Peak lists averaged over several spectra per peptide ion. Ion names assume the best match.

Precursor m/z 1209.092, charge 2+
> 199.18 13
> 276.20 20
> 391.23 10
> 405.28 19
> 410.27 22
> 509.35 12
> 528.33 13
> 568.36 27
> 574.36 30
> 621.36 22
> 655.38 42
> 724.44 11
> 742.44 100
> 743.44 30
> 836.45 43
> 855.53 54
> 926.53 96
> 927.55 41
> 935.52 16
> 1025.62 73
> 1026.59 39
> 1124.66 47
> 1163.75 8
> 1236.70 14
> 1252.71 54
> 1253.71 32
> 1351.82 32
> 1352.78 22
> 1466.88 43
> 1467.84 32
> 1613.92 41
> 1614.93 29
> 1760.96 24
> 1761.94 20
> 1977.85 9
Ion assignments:
- 276.20: y2
- 405.28: y3
- 568.36: y4
- 655.38: y5
- 742.44: y6
- 855.53: y7
- 926.53: y8
- 1025.62: y9
- 1124.66: y10
- 1252.71: y11
- 1351.82: y12
- 1466.88: y13
- 1613.92: y14
- 1760.96: y15
- 528.33: b5
- 724.44: y6-H2O
- 743.44: y6 isotope
- 927.55: y8 isotope
- 1026.59: y9 isotope
- 1253.71: y11 isotope
- 1352.78: y12 isotope
- 1467.84: y13 isotope
- 1614.93: y14 isotope
- 1761.94: y15 isotope
Leading candidate: ETPISEFFDVQVVALSSYEEK, 0.99
Share of listed intensity explained: 83% | Bond coverage: 15 of 20 | Residues the ladder does not order: E1-S5, E20-K21

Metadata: Source organism: Zea mays. Tandem mass spectra were obtained by HCD. Fragment masses are of low resolution, good to about 0.5 m/z.